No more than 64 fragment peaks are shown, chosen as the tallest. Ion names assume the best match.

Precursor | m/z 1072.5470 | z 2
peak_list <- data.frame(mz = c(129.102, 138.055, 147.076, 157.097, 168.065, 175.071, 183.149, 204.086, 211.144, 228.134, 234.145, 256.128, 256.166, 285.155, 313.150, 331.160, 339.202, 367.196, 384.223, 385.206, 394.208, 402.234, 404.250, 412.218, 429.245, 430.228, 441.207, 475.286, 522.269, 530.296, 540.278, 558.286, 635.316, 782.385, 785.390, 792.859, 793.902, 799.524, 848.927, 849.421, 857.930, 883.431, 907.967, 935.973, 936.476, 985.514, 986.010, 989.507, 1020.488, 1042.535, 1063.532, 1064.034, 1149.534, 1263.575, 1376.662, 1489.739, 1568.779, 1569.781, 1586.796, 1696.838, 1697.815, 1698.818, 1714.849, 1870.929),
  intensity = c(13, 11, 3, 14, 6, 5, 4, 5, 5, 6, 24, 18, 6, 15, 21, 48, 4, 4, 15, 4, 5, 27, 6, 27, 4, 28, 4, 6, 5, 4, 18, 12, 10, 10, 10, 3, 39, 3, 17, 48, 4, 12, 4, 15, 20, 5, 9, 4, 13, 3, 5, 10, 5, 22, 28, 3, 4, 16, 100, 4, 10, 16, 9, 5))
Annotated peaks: 234.15 [y2 +SK], 404.25 [y4 +GL], 475.29 [y5 +A], 635.32 [y6 +C(cam)], 782.39 [y7 +F], 883.43 [y8 +T], 1020.49 [y9 +H], 1149.53 [y10 +E], 1263.58 [y11 +N], 1376.66 [y12 +L], 1489.74 [y13 +I], 1586.80 [y14 +P], 793.90 [y14(2+)], 1714.85 [y15 +Q], 857.93 [y15(2+)], 1870.93 [y17 +GV], 935.97 [y17(2+)], 985.51 [y18(2+) +V], 175.07 [b2 +SS], 331.16 [b4 +VG], 430.23 [b5 +V], 558.29 [b6 +Q], 129.10 [y1-H2O], 1568.78 [y14-H2O], 1569.78 [y14-NH3], 785.39 [y14-NH3(2+)], 1696.84 [y15-H2O], 1697.82 [y15-NH3], 848.93 [y15-H2O(2+)], 849.42 [y15-NH3(2+)], 256.13 [b3-H2O], 313.15 [b4-H2O], 412.22 [b5-H2O], 540.28 [b6-H2O], 147.08 [a2], 402.23 [a5], 530.30 [a6], 1063.53 [parent-H2O(2+)], 1064.03 [parent-NH3(2+)], 157.10 [int. VG], 183.15 [int. PI-CO], 211.14 [int. PI], 228.13 [int. VQ], 256.17 [int. VGV], 285.16 [int. GVQ], 339.20 [int. QPI], 384.22 [int. VGVQ], 936.48 [y17(2+) iso1], 986.01 [y18(2+) iso1], 1698.82 [y15-NH3 iso1]
Likeliest peptide: SSVGVQPILNEHTFC(cam)AGLSK (confident)
Mods: carbamidomethylation on C15; Theoretical neutral mass: 2143.0732 Da; Error: +2.9 ppm; Share of listed intensity explained: 92%; Bonds covered: 16 of 19; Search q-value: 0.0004; Order taken from the database: G17-L18, S19-K20

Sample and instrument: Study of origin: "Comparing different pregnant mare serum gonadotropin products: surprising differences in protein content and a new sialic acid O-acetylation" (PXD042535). Sample origin: Equus caballus. Sample conditions: material: pregnant mare serum gonadotropin product; product: company D. Peptides were produced with trypsin as the protease. Instrument for these spectra: Q Exactive.